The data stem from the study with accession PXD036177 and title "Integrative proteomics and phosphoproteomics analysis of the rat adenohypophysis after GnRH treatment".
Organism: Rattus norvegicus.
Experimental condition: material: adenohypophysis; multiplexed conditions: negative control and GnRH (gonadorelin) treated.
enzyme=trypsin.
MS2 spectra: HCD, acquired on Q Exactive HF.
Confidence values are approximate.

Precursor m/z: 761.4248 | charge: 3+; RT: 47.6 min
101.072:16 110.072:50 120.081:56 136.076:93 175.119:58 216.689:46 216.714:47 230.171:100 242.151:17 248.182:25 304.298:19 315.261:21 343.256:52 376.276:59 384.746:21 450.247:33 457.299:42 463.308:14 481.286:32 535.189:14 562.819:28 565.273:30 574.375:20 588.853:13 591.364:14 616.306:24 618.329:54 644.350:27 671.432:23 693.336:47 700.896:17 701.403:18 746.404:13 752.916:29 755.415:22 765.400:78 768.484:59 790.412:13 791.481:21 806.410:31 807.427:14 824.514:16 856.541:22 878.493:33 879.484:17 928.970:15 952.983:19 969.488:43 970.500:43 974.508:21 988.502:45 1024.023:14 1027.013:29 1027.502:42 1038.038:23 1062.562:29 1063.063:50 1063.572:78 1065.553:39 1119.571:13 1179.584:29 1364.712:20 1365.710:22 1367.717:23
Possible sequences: unassigned